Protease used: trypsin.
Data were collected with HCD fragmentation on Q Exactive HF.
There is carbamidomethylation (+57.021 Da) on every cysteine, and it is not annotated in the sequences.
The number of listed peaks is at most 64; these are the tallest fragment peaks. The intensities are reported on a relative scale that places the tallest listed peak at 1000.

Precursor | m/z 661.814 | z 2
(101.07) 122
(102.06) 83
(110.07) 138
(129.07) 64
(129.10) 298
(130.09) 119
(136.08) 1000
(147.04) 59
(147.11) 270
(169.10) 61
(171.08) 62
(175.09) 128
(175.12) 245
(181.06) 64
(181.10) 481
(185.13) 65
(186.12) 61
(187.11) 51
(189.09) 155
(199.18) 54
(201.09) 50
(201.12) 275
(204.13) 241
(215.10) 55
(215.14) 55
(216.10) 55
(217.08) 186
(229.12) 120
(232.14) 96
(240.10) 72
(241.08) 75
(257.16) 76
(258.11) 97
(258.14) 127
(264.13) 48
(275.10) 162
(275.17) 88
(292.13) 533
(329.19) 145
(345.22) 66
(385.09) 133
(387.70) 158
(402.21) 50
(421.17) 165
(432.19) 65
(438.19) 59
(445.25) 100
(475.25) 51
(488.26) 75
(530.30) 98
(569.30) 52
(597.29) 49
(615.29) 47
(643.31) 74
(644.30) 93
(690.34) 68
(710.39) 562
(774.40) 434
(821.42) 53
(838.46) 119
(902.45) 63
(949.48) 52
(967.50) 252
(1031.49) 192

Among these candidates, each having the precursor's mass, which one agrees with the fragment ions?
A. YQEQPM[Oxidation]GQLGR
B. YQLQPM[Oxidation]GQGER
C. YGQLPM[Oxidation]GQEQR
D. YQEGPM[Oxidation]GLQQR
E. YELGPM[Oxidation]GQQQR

Best fit: A
The counts of b and y ions that match are 10 for A, 3 for B, 1 for C, 5 for D and 1 for E.

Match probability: 0.99
Assigned peaks:
101.07: immonium Q
102.06: immonium E
136.08: immonium Y
175.12: y1+
232.14: y2+
264.13: a2+
275.10: b2-NH3+
292.13: b2+
345.22: y3+
387.70: y7++
421.17: b3+
530.30: y5+
710.39: y7-CH4SO+
774.40: y7+
838.46: y8-CH4SO+
902.45: y8+
967.50: y9-CH4SO+
1031.49: y9+